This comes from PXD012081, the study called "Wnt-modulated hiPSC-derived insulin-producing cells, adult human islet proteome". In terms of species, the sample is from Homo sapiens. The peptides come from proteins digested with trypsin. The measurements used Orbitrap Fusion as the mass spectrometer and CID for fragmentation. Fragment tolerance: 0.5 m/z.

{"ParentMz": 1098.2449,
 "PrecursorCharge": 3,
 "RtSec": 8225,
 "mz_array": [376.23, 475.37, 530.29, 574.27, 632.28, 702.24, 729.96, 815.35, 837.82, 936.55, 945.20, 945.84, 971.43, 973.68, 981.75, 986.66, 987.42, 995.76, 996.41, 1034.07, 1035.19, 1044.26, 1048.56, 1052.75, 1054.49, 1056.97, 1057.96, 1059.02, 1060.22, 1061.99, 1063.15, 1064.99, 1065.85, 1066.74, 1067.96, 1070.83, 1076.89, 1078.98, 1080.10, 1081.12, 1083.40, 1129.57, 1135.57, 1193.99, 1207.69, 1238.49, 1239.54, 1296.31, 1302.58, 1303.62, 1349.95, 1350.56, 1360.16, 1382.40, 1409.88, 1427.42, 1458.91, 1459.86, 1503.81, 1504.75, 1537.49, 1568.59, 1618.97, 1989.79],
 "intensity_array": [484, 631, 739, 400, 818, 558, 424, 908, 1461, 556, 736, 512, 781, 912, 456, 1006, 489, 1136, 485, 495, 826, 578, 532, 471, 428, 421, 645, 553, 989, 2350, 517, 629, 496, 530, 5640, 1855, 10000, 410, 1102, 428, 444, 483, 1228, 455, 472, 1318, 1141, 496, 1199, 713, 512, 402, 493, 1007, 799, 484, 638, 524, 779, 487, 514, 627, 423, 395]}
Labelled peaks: y1 +K(tmt) = 376.23; y2 +V = 475.37; y3 +V = 574.27; y5 +LQ = 815.35; y7 +GV = 971.43; y10 +PSM(ox) = 1302.58; y24++ = 1382.40; y27++ +GAD = 1503.81; b4 = 530.29; b12++ = 729.96; b14++ +SE = 837.82; b18++ = 995.76; b25++ = 1360.16; b26++ +V = 1409.88; y22-H2O++ = 1238.49; b18-H2O++ = 986.66; b19-H2O++ = 1035.19; b20-H2O++ = 1078.98; y10 isotope = 1303.62
Sequence: (tmt)-GGADRIELC(cam)SGLSEGGTTPSM(ox)GVLQVVK(tmt)
Match confidence: confident, 99%
Mods: a TMT 6/10/11-plex tag on the N-terminus, carbamidomethylation on C9, oxidation on M21 and a TMT 6/10/11-plex tag on K28; Mass error: -2.4 ppm; Protein: Copper homeostasis protein cutC homolog (CUTC, Q9NTM9); Location: 44-71; Species: Homo sapiens; Neutral mass: 3291.713 Da; Residues whose order the peaks leave open: G2-D4, R5-L12, S13-E14, G15-T18, P19-M21, G22-V23, L24-Q25